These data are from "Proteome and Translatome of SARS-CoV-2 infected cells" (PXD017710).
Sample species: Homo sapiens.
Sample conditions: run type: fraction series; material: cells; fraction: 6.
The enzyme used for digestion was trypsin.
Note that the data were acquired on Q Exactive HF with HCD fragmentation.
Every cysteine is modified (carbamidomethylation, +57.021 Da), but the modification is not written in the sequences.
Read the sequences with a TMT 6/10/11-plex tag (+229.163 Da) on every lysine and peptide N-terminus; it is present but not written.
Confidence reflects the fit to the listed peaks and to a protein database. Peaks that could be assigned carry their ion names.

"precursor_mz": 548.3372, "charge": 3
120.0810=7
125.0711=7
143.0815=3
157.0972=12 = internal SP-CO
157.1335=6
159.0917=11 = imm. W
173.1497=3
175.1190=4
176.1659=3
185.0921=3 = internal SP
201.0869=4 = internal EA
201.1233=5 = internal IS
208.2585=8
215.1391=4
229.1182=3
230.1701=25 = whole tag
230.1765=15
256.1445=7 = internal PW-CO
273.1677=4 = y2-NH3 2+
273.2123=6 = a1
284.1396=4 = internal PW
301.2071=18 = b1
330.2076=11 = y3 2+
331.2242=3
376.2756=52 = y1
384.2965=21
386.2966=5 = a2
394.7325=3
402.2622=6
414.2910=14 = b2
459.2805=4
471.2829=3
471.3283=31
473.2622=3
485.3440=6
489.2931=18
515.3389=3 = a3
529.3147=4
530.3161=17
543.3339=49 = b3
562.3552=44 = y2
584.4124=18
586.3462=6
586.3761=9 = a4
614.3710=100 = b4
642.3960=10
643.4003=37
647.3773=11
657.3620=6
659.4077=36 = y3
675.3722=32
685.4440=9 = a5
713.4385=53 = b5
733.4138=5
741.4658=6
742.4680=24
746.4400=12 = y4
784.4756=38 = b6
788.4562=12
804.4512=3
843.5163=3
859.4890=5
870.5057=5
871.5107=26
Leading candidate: AIEAVAISPWK
Probability: 0.99
PTMs: only the fixed ones | Calculated mass: 1641.9860 Da | Share of listed intensity explained: 58% | Source protein: Aminopeptidase B (RNPEP, Q9H4A4) | Taxon: Homo sapiens